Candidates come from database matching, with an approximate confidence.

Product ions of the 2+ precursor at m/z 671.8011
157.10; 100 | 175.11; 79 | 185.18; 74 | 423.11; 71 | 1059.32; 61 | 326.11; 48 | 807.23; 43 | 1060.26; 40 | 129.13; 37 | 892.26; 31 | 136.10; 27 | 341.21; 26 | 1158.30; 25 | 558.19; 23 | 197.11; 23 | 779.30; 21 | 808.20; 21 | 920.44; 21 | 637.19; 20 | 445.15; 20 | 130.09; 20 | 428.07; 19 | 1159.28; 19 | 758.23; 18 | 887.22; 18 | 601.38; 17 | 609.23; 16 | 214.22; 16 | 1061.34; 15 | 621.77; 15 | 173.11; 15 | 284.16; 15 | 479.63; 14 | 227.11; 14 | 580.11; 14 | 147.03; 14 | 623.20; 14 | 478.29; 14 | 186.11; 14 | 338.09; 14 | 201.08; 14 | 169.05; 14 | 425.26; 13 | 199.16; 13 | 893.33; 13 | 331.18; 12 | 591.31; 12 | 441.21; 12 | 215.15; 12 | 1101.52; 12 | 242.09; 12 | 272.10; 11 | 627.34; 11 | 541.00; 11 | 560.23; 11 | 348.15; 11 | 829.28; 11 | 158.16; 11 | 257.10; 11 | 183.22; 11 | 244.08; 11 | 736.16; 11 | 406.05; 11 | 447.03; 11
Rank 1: AIVS(+79.97)EPENFTR, probability 90%
Modifications: phosphorylation on S4
Chemical formula: C55H88N15O22P
Backbone bonds with an ion: 6 of 10
Neutral mass: 1341.588 Da
Labelled peaks: 157.10 [a2]; 175.11 [y1]; 185.18 [b2]; 284.16 [b3]; 406.05 [y3-NH3]; 423.11 [y3]; 580.11 [b5]; 892.26 [y7]; 893.33 [y7 M+1]; 920.44 [b8]; 1059.32 [y8]; 1060.26 [y8 M+1]; 1158.30 [y9]; 1159.28 [y9 M+1]

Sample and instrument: Taxonomy: Mus musculus. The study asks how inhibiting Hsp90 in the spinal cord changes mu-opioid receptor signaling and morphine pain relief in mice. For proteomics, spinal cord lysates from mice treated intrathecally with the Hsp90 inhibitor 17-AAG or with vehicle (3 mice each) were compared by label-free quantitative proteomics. Instrument used: Orbitrap Fusion Lumos. MS2 resolution: low (0.5 m/z tolerance).